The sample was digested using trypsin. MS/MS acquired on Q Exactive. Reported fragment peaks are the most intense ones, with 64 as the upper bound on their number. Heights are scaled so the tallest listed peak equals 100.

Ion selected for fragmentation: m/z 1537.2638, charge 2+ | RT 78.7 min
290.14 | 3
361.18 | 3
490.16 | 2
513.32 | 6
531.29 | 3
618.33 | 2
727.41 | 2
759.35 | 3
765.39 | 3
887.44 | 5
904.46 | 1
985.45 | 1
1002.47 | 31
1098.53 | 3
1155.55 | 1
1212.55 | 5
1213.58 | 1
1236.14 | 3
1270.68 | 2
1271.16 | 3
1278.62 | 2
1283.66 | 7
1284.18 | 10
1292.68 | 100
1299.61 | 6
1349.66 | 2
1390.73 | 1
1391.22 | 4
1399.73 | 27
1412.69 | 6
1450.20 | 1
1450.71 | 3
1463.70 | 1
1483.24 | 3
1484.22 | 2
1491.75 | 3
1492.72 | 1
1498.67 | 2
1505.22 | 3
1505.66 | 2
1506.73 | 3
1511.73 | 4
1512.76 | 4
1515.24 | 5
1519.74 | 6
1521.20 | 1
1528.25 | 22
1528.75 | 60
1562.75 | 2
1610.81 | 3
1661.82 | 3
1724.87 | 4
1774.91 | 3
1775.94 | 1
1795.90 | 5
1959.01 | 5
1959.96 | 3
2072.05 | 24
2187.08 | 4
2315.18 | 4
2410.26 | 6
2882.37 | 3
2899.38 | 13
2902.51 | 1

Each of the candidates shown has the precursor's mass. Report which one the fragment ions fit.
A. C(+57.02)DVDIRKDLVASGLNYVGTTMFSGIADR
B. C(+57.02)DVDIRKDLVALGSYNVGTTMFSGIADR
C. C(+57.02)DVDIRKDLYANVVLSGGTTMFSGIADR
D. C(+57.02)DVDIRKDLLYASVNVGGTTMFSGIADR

(C)
How many b and y ions does each candidate match? 19 for A, 19 for B, 32 for C and 20 for D.

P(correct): 99%
Peak labels: y2+ at 290.14 | y3+ at 361.18 | b4+ at 490.16 | internal DIRK at 513.32 | y5+ at 531.29 | y6+ at 618.33 | b6+ at 759.35 | y7+ at 765.39 | b7+ at 887.44 | b8-NH3+ at 985.45 | b8+ at 1002.47 | y10+ at 1098.53 | y11+ at 1155.55 | y12+ at 1212.55 | y23++ at 1236.14 | b10+ at 1278.62 | y24-H2O++ at 1283.66 | y24-NH3++ at 1284.18 | y24++ at 1292.68 | y13+ at 1299.61 | b11+ at 1349.66 | y26-H2O++ at 1390.73 | y26-NH3++ at 1391.22 | y26++ at 1399.73 | y14+ at 1412.69 | b27++ at 1450.20 | b27++ M+1 at 1450.71 | b12+ at 1463.70 | y15+ at 1511.73 | parent-H2O++ at 1528.25 | parent-NH3++ at 1528.75 | b13+ at 1562.75 | y16+ at 1610.81 | b14+ at 1661.82 | y17+ at 1724.87 | b15+ at 1774.91 | y18+ at 1795.90 | y20+ at 2072.05 | y21+ at 2187.08 | y22+ at 2315.18 | b27-NH3+ at 2882.37 | b27+ at 2899.38